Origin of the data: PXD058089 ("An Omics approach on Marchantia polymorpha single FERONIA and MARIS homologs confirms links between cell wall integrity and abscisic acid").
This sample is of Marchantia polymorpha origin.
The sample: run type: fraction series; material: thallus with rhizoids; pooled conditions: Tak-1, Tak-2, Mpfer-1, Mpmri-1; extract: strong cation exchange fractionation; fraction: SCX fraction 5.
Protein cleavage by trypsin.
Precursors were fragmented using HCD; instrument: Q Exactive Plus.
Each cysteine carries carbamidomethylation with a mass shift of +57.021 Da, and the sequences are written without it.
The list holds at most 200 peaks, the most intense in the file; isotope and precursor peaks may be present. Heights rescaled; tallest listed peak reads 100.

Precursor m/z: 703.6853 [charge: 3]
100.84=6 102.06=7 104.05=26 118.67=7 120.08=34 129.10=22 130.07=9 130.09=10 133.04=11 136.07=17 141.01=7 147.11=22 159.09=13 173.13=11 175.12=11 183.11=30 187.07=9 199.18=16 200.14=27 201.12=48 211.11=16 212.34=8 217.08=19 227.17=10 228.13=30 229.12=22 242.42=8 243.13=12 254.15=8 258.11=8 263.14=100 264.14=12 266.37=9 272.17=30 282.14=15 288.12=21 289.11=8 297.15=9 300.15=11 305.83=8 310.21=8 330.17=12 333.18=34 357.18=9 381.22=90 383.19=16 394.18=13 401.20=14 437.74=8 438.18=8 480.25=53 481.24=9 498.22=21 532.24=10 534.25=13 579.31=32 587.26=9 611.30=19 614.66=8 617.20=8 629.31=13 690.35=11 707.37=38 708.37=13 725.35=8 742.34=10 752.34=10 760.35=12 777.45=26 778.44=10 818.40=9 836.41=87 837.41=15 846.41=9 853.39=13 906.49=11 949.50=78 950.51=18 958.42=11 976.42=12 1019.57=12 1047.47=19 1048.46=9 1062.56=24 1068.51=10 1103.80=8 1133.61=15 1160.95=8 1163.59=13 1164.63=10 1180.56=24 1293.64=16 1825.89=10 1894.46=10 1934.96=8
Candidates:
1) EVATDLMTDALLEQVFGEK | 0.99
Mods: none | Chemical formula: C92H149N21O33S | Precursor mass error: -0.3 ppm | Explained intensity: 58% | Bond coverage: 14 of 18 | Source protein: Coiled-coil domain-containing protein 47 (AXG93_4421s1320, A0A176WFX9) | Location: 351-369 | Protein's organism: Marchantia polymorpha | Order not shown by the fragments: E1-V2, D5-L6, T8-D9, G17-E18
Annotated peaks: 836.41 is y7, 949.50 is y8, 480.25 is y4, 201.12 is a2, 707.37 is y6, 120.08 is imm(F), 333.18 is y3, 579.31 is y5, 228.13 is int(QV), 200.14 is int(QV-CO), 104.05 is imm(M), 1062.56 is y9, 129.10 is y1-H2O, 229.12 is b2, 147.11 is y1, 288.12 is int(ATD), 498.22 is b5-H2O, 217.08 is int(TD), 611.30 is b6-H2O, 1047.47 is b10, 950.51 is y8 iso1, 211.11 is b2-H2O, 383.19 is b4-H2O, 199.18 is int(LL-CO), 282.14 is b3-H2O, 1133.61 is y10, 837.41 is y7 iso1, 401.20 is b4, 708.37 is y6 iso1, 629.31 is b6, 243.13 is int(LE), 330.17 is int(TDL), 760.35 is b7, 976.42 is b9, 958.42 is b9-H2O, 690.35 is y6-NH3, 300.15 is b3, 130.09 is y1-NH3, 227.17 is int(LL), 742.34 is b7-H2O, 818.40 is y7-H2O, 1048.46 is b10 iso1, 846.41 is y15-NH3 2+, 357.18 is int(EQV), 187.07 is int(DA), 258.11 is int(EQ), 102.06 is a1